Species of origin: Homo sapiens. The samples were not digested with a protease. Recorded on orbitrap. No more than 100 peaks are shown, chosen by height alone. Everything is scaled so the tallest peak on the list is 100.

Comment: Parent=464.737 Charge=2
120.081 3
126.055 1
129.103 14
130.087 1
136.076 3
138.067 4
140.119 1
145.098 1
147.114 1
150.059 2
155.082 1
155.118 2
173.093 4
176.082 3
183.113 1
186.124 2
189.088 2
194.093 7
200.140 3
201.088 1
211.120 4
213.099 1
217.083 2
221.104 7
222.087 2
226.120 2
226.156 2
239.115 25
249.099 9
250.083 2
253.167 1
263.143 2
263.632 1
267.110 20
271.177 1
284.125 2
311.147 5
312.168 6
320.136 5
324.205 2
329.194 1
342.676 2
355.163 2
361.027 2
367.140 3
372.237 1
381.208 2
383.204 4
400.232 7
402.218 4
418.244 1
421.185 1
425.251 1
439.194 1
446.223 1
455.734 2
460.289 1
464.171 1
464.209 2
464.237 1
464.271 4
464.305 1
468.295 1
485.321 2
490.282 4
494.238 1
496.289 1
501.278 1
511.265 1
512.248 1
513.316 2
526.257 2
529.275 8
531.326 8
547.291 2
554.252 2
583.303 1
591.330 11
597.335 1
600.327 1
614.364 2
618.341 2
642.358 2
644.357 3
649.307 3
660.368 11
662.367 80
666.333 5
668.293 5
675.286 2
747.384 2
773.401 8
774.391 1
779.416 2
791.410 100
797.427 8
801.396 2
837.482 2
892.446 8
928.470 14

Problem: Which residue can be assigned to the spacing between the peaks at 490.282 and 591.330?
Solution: The residue matching the gap of 101.048 is threonine (T), residue mass 101.048.

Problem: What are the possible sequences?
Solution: HEATARLM (99%)

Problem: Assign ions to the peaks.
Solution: 791.410 y7, 662.367 y6, 239.115 a2, 267.110 b2, 928.470 parent, 591.330 y5, 249.099 b2-H2O, 773.401 y7-H2O, 400.232 int. ATAR, 320.136 b3-H2O, 666.333 b6, 173.093 int. AT, 402.218 y3-NH3, 490.282 y4, 644.357 y6-H2O, 649.307 b6-NH3, 150.059 y1, 263.143 y2, 455.734 parent-H2O++, 779.416 b7, 381.208 b7-H2O++, 421.185 b4-H2O, 145.098 int. AT-CO, 439.194 b4, 155.082 int. AT-H2O, 201.088 int. EA, 329.194 int. TAR

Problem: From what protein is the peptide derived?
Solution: Sterol regulatory element-binding protein 1 (SREBF1, P36956), residues 1038 to 1045.

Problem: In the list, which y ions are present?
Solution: y1, y2, y4, y5, y6 and y7.